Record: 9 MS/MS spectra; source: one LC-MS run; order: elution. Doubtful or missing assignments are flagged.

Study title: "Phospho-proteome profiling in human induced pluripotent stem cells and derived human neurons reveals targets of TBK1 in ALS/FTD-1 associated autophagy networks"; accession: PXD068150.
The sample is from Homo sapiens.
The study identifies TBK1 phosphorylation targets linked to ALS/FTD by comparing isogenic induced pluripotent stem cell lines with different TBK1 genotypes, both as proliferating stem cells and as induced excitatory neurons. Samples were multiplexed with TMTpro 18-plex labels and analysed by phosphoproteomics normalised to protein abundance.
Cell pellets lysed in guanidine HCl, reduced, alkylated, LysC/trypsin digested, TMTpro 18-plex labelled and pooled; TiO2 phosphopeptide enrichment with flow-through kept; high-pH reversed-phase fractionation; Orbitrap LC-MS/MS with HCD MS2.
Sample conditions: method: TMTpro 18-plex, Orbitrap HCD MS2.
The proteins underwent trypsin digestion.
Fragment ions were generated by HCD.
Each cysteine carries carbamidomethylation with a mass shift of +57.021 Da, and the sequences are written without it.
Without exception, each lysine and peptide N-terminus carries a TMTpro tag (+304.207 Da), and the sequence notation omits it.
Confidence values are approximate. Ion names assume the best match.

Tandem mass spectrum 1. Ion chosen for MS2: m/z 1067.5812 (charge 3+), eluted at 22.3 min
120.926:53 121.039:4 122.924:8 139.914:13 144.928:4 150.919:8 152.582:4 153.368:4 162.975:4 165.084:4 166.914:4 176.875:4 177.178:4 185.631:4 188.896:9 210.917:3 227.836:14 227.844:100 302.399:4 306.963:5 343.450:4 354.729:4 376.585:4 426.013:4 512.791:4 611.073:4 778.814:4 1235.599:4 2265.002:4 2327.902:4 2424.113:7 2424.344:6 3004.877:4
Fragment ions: nothing assigned
Peptide: not identified

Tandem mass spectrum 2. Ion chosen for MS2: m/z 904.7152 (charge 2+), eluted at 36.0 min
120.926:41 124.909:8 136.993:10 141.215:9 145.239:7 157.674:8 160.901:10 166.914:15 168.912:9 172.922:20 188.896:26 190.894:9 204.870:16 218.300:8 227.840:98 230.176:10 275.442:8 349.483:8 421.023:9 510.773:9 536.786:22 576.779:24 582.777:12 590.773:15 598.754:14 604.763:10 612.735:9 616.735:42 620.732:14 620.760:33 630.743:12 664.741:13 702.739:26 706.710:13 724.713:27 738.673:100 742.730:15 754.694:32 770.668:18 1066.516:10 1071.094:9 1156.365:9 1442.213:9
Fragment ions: nothing assigned
Peptide: unknown

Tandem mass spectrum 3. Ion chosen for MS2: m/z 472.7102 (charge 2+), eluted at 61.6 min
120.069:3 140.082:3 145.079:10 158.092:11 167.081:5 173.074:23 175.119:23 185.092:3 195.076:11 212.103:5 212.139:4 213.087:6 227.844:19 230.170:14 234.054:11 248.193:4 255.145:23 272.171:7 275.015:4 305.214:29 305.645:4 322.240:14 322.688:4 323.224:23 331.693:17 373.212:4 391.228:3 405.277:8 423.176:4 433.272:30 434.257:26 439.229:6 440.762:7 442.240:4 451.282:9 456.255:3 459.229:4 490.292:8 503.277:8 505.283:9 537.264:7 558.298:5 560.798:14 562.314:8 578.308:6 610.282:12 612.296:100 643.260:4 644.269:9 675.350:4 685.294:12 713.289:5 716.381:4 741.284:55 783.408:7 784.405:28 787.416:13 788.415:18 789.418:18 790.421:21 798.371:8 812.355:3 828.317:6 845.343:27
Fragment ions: nothing assigned
Peptide: no reliable match

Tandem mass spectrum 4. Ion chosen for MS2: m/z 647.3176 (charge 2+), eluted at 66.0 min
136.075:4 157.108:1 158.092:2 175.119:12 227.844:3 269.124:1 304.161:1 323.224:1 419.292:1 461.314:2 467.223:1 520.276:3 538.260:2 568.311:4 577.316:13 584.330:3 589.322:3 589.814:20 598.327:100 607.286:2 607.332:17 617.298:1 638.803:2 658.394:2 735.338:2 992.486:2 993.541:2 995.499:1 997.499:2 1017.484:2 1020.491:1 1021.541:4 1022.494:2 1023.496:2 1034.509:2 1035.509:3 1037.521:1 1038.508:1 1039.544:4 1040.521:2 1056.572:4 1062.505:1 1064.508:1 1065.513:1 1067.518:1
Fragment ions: imm Y = 136.075, y1-H2O = 157.108, y1-NH3 = 158.092, y1 = 175.119, y2 = 304.161, b1 = 461.314, y3 = 467.223, y4 = 538.260, precursor-H3PO4++ = 598.327, y5-H3PO4 = 607.286, precursor-NH3++ = 638.803, b3-H3PO4 = 658.394, y6-H3PO4 = 735.338, b6-H3PO4 = 1021.541
Peptide: RQS[+79.9663]AYER
Match confidence: fairly high, 95%
Chemical formula: C45[13C]7H86N15[15N]2O19P | Monoisotopic mass: 1292.6199 Da | Share of listed intensity explained: 56% | Stretches of unproven order: Q2-S3

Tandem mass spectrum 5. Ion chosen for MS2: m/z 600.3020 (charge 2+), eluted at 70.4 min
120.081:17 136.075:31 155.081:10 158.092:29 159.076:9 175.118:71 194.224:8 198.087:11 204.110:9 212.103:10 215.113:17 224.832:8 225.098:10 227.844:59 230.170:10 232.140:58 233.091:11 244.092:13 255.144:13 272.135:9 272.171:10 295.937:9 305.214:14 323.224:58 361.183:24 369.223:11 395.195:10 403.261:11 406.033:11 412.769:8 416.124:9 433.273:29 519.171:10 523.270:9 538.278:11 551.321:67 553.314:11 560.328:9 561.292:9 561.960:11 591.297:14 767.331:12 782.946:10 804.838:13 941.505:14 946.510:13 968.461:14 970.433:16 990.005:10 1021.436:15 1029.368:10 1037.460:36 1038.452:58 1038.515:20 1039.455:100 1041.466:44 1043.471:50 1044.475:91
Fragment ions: imm Y = 136.075, y1-NH3 = 158.092, y1 = 175.118, y2-NH3 = 215.113, y2 = 232.140, tag ion = 305.214, y3 = 361.183, b1 = 433.273, precursor-H2O++ = 591.297, y6 = 767.331, b5 = 968.461
Peptide: QYNEEGR
Match confidence: low, 45%

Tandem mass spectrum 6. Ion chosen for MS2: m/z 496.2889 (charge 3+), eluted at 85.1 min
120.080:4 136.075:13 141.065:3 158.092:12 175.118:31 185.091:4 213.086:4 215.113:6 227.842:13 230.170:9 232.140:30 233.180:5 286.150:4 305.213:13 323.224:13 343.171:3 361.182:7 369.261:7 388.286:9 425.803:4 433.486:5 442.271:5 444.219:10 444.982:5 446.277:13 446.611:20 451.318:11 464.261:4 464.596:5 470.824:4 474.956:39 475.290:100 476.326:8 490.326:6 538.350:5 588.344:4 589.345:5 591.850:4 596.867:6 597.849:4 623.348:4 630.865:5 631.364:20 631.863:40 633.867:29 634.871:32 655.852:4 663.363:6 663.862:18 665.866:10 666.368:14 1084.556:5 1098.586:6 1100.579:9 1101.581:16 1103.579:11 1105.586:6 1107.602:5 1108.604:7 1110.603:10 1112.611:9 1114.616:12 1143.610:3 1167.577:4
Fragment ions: y1-NH3 = 158.092, y1 = 175.118, y2-NH3 = 215.113, y2 = 232.140, tag ion = 305.213, y3-H2O = 343.171, y3 = 361.182, b1++ = 369.261, b2++ = 425.803, y4-CH4SO = 444.219, precursor-CH4SO+++ = 474.956, b3++ = 490.326
Peptide: KLEM[+15.9949]EGR
Match confidence: fairly high, 90%
Chemical formula: C51[13C]14H113N13[15N]4O19S | Monoisotopic mass: 1485.8470 Da | Share of listed intensity explained: 23% | Stretches of unproven order: none

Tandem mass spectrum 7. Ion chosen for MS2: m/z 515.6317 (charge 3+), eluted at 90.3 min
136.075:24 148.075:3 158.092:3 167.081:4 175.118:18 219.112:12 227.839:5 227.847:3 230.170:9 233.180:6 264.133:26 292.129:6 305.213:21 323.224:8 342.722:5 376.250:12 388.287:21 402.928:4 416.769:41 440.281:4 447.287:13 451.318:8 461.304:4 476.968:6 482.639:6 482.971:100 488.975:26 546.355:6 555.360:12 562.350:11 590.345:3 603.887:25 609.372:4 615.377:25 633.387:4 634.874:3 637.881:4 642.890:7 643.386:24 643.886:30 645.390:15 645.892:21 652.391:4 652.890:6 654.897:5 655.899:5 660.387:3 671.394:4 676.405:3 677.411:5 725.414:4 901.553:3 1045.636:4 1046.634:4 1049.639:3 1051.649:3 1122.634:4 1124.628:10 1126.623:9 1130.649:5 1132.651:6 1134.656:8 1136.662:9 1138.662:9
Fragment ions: y1-NH3 = 158.092, y1 = 175.118, tag ion = 305.213, b1 = 376.250, y4++ = 416.769, b2 = 447.287, precursor-H3PO4+++ = 482.971, b3 = 546.355, b4-H3PO4 = 615.377, y5-H3PO4 = 901.553
Peptide: AAVS[+79.9663]PQKR
Match confidence: medium, 70%

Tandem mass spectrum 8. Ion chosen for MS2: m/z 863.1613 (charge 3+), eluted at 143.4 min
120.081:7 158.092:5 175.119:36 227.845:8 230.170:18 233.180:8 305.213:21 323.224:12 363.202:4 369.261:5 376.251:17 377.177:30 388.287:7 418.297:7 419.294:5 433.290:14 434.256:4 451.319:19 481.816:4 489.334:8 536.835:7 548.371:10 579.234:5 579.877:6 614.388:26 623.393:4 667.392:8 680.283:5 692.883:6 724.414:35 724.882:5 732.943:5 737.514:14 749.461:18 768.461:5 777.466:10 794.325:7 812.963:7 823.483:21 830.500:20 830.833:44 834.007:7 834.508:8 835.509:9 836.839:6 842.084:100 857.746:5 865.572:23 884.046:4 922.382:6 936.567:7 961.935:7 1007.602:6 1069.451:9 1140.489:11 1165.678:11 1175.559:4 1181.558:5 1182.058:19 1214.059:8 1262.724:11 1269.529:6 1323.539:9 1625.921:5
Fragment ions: tag ion = 305.213, b1++ = 369.261, b2++ = 433.290, y1 = 451.319, b1 = 737.514, y11-H3PO4++ = 812.963, precursor-H3PO4+++ = 830.500, precursor-H3PO4+++ 13C = 830.833, b2 = 865.572
Peptide: KQHRVLADLHYS[+79.9663]K
Match confidence: very low, 30%
Lower-ranked matches: KQHRVLADLHY[+79.9663]SK, very low, 10%
Same sequence; the site is what is uncertain.

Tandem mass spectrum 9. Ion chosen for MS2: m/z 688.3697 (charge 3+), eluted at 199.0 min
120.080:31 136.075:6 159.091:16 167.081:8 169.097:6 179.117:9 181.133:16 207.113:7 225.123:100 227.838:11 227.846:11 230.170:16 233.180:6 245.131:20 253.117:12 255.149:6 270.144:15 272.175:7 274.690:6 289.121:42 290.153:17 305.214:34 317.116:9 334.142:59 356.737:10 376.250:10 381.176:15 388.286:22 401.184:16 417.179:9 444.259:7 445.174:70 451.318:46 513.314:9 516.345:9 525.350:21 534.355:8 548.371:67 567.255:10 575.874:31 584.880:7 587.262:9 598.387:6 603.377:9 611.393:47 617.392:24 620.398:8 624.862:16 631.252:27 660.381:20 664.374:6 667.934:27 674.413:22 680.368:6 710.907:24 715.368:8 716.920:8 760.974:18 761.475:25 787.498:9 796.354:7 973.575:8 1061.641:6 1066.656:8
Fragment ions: y2++ = 274.690, tag ion = 305.214, b1 = 376.250, y1 = 451.318, y2 = 548.371, y7-NH3 = 973.575, y8 = 1061.641
Peptide: AVS[+79.9663]CSLARGTGAPK
Match confidence: very low, 20%
Lower-ranked matches: AVSCS[+79.9663]LARGTGAPK, very low, 10%
Same sequence; the site is what is uncertain.